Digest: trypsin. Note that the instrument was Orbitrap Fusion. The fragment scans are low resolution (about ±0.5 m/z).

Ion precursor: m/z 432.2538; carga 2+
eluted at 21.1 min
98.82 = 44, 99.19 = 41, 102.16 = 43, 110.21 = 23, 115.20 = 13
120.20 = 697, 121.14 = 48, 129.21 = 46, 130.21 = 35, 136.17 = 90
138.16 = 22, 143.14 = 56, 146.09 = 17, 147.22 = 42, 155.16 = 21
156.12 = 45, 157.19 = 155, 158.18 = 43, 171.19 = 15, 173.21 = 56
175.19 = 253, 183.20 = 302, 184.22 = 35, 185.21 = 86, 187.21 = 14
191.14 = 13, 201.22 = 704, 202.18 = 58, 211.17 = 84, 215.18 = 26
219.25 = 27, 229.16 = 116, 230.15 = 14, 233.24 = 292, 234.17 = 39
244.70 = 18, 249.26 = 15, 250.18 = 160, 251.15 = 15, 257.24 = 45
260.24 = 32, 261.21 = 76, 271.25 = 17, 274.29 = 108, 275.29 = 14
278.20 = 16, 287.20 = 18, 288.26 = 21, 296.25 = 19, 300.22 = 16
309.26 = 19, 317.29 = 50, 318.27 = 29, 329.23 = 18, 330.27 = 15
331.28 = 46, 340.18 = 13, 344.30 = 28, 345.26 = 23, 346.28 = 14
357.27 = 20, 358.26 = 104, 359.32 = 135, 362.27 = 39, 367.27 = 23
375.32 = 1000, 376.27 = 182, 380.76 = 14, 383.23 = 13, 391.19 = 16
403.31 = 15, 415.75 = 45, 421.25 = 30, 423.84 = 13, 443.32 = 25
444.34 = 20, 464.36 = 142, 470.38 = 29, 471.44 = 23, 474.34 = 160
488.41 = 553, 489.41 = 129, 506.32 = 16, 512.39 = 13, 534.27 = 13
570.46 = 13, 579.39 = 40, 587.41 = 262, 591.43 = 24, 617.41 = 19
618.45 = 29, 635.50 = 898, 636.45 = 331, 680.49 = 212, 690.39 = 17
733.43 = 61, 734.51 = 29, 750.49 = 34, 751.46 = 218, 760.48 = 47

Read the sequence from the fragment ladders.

At charge 2+, a precursor m/z of 432.2538 gives a neutral mass of 862.493 Da.

y series read C-terminus first; origin at water plus a proton (19.018):
y1 175.19: +156.17 = R
y2 274.29: +99.10 = V
y3 375.32: +101.03 = T
y4 488.41: +113.09 = L/I
y5 635.50: +147.09 = F
Difference between MH+ and the last y ion: 228.00 = a mass that would fit D + L/I, or E + V, or M + P, or N + N

Beginning at a proton (1.007), read the b ions from the N-terminus:
b2 229.16: +228.15 = a mass that would fit D + L/I, or E + V, or M + P, or N + N
b3 376.27: +147.11 = F

Result: <228.15>FLTVR, incomplete where a mass is shown. L = Leu or Ile.

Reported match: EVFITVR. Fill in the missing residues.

Gap 228.15 -> EV (228.111)
The peptide's calculated mass is 862.491 Da.

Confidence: 0.99
Assignments:
- y1, 175.19
- y2, 274.29
- y3, 375.32
- y4, 488.41
- y5, 635.50
- b2, 229.16
- b3, 376.27
- y1-H2O, 157.19
- y2-NH3, 257.24
- y4-H2O, 470.38
- y5-NH3, 618.45
- b2-H2O, 211.17
- a1, 102.16
- a2, 201.22
- b3-H2O or y3-NH3, 358.26
- imm F, 120.20
- y5 M+1, 636.45